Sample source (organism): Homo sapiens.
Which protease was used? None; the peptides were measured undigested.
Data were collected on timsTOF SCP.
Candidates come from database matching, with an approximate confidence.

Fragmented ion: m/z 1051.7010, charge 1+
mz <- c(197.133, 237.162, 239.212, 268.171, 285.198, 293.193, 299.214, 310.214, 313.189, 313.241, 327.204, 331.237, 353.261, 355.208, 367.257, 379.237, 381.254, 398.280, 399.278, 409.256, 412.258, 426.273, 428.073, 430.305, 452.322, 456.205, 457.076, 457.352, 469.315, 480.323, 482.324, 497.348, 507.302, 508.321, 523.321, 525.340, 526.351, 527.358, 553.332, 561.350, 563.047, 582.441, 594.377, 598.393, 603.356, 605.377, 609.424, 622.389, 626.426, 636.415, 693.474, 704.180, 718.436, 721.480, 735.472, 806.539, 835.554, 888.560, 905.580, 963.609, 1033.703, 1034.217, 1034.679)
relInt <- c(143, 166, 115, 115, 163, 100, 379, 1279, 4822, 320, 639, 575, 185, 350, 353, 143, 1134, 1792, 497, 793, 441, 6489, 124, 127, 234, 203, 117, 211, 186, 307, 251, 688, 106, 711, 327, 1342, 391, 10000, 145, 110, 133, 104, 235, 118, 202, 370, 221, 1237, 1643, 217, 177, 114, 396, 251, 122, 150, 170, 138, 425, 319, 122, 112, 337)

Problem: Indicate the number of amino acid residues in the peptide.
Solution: It has 10 residues.

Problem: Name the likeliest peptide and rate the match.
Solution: VVNIVPVIAK
P(correct): 99%

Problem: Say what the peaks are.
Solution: {"internal VP": 197.133, "a_3": 285.198, "internal IVP": 310.214, "b_3": 313.189, "internal VNI": 327.204, "y_3": 331.237, "internal PVIA": 381.254, "a_4": 398.280, "a_4 iso1": 399.278, "b_4": 426.273, "y_4": 430.305, "a_5": 497.348, "b_5-NH3": 508.321, "b_5": 525.340, "b_5 iso1": 526.351, "y_5": 527.358, "b_6-NH3": 605.377, "b_6": 622.389, "y_6": 626.426, "b_9-NH3": 888.560, "b_9": 905.580, "parent-NH3": 1034.679}

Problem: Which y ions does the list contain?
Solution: y3, y4, y5 and y6.

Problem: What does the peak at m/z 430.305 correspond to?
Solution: The peak at m/z 430.305 comes from y_4, that is, the last 4 residues (VIAK), charge 1+.